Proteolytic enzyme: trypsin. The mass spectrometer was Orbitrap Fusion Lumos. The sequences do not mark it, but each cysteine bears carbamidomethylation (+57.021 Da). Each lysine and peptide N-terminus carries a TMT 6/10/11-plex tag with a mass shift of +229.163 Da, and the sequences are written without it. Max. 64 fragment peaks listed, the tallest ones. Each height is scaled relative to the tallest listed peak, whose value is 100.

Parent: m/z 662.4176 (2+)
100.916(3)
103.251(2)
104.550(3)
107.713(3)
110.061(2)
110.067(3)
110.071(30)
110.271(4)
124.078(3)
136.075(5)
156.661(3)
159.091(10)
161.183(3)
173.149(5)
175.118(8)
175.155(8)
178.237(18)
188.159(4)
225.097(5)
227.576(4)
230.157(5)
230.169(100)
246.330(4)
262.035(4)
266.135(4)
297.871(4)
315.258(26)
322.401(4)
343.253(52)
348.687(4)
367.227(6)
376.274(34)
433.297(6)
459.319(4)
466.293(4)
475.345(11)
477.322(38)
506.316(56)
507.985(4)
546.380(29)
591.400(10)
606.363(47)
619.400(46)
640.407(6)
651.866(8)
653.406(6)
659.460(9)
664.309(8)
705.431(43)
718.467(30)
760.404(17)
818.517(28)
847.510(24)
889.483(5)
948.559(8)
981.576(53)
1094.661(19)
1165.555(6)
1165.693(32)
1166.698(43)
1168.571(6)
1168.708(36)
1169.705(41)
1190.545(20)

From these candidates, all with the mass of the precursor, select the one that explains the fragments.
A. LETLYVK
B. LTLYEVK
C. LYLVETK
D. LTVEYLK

C. Count the b and y ions that match: 5 for A, 5 for B, 12 for C and 4 for D.

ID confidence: 0.99
Assignments: 136.075 is imm. Y, 230.169 is intact tag, 315.258 is a1+, 343.253 is b1+, 376.274 is y1+, 477.322 is y2+, 506.316 is b2+, 591.400 is a3+, 606.363 is y3+, 619.400 is b3+, 653.406 is p-H2O++, 705.431 is y4+, 718.467 is b4+, 818.517 is y5+, 847.510 is b5+, 948.559 is b6+, 981.576 is y6+
Likely interfering peptide: SLTNDWEDHLAVK/3 at m/z 662.70, with 475.345 is y2+, 546.380 is y3+, 659.460 is y4+, 760.404 is b5+, 1190.545 is b8+